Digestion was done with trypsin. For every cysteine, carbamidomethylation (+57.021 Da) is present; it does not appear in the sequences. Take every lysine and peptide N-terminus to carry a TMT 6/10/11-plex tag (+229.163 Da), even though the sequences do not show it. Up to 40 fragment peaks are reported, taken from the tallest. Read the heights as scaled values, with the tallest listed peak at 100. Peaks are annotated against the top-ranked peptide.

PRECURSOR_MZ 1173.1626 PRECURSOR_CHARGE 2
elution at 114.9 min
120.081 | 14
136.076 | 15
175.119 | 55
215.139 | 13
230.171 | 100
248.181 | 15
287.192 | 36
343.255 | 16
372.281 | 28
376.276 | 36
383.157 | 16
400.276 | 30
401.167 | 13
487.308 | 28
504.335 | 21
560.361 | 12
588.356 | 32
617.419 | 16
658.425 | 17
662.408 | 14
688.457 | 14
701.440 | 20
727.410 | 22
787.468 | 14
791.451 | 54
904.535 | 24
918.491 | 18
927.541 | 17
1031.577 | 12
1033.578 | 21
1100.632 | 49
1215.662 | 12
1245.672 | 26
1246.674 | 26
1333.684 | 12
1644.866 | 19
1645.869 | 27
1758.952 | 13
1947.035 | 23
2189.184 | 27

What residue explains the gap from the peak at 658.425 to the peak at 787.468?
Measured gap 129.043 versus residue mass 129.043: a match to glutamate (E).

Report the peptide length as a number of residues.
Number of residues: 20.

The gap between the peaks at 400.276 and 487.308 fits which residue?
The two peaks differ by 87.032; this matches serine (S), residue mass 87.032.

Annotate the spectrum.
175.119 -> y1, 215.139 -> int TL, 230.171 -> tag ion, 287.192 -> b1, 372.281 -> a2, 400.276 -> b2, 487.308 -> b3, 560.361 -> a4, 588.356 -> b4, 658.425 -> y6, 701.440 -> b5, 787.468 -> y7, 918.491 -> b7, 1031.577 -> b8, 1100.632 -> y10, 1215.662 -> y11, 1245.672 -> b10, 1246.674 -> b10 isotope, 1644.866 -> y15, 1645.869 -> y15 isotope

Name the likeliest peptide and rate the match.
  GISTLGCLVDLAEETGVILR (highly likely)

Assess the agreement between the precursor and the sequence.
Calculated m/z: 1173.1510; error: +9.9 ppm.